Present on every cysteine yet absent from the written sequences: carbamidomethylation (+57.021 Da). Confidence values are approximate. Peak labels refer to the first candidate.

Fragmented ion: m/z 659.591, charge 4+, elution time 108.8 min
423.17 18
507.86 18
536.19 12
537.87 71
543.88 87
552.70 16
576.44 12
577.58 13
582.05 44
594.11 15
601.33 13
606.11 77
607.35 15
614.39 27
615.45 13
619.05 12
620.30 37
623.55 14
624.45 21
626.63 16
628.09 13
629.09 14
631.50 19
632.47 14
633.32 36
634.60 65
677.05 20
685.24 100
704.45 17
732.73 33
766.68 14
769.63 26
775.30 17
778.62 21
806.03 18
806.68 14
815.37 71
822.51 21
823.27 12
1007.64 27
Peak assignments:
mz,ion
507.86,y9^2
606.11,y11^2 +PV
634.60,y12^2 +G
766.68,y14^2 +YT
815.37,y15^2 +P
543.88,y15^3
582.05,y16^3 +D
620.30,y17^3 +N
423.17,b3 +FFQ
778.62,b6 +LEI
1007.64,b8 +ND
685.24,y13^2 or b11^2
ID: FFQLEINDPYTGPVPLDDKLASR (good, 90%)
Modified residues: none
Molecular formula: C121H183N29O37
Cleavages seen: 8 of 22
Protein: Long intergenic non-protein coding RNA 954 (LINC00954, A0A8V0XAA5)
Position in protein: 51-73
Species: Gallus gallus
Observed mass: 2634.335 Da
Residues whose order the peaks leave open: F1-Q3, L4-I6, Y10-T11, P13-V14, P15-R23

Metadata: The sample was taken from Gallus gallus. Recorded for this sample: strain: Lohmann Tradition laying hens; material: egg vitelline membrane; time: 28 days storage; treatment: storage at 20 °C. The protein sample was treated with trypsin for digestion. Instrument = LTQ Orbitrap Velos. Fragments were measured at unit resolution, so match them within 0.5 m/z.